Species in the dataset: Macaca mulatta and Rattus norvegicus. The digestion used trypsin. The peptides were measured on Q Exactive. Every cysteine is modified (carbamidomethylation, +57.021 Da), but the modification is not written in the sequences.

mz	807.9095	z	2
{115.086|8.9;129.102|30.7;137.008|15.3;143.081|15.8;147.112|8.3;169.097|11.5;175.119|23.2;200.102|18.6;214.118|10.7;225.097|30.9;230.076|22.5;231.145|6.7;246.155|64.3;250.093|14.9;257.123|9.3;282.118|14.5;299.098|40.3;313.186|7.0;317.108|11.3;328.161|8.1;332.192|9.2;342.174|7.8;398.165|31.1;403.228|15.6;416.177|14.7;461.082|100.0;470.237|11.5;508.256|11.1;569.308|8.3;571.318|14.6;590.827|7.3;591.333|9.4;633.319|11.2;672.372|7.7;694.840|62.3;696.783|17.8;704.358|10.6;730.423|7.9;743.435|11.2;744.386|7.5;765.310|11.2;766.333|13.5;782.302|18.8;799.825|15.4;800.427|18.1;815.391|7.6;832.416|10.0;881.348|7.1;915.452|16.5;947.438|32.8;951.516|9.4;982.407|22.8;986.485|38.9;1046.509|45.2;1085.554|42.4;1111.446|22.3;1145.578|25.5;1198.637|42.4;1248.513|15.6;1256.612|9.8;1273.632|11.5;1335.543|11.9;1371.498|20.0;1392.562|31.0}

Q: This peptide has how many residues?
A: Number of residues: 16.

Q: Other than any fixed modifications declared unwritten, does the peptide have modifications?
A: No reportable modification.

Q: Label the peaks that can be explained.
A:
| m/z | ion |
|---|---|
| 147.112 | y1 |
| 332.192 | y3 |
| 403.228 | y4 |
| 633.319 | y6 |
| 704.358 | y7 |
| 832.416 | y8 |
| 947.438 | y9 |
| 1046.509 | y10 |
| 1145.578 | y11 |
| 1273.632 | y12 |
| 143.081 | b2 |
| 214.118 | b3 |
| 342.174 | b4 |
| 470.237 | b5 |
| 569.308 | b6 |
| 129.102 | y1-H2O |
| 815.391 | y8-NH3 |
| 1256.612 | y12-NH3 |
| 115.086 | a2 |
| 257.123 | internal AGQ |
| 328.161 | internal AQQ |
| 416.177 | internal DQAT |

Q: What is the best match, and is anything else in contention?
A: AAAQQVVDQATEAGQK - firm

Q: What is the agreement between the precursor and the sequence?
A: Calc. m/z 807.9077, error +2.2 ppm.

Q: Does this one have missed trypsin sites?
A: None were missed.

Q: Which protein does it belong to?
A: Adipose specific 2 (C10orf116, F7H4Y0, Macaca mulatta), residues 26 to 41.

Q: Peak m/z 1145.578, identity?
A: That peak, m/z 1145.578, is y11: the last 11 residues (VVDQATEAGQK), charge 1+.